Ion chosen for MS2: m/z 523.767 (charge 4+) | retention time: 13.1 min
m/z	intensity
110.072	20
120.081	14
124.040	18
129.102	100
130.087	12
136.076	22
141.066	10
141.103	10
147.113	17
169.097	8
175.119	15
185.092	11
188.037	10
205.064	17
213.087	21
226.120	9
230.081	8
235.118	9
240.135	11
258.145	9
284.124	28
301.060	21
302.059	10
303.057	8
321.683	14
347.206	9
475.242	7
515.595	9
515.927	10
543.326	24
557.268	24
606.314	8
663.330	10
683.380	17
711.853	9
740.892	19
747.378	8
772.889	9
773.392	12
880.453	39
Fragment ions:
* 147.113 = y1+
* 880.453 = y7+
* 663.330 = y11++
* 711.853 = y12++
* 557.268 = b5+
* 129.102 = y1-H2O+
* 130.087 = y1-NH3+
* 258.145 = y2-H2O+
* 284.124 = internal-PDA
* 110.072 = immonium H
Matches:
* ANKQDLPDAMKPHEIQEK - 90%
Modified residues: none | Formula: C89H146N26O30S | Monoisotopic mass: 2091.0419 Da | Matched intensity: 42% | Protein: ADP-ribosylation factor 6 (ARF6, P62330) | Location: 121-138 | Taxon: Homo sapiens

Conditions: Sample: Homo sapiens. Sample details: material: primary fibroblasts; treatment: interleukin 1-beta; extract: cytoplasmic fraction; method: Q Exactive, data-dependent, label-free. Fragmented by HCD.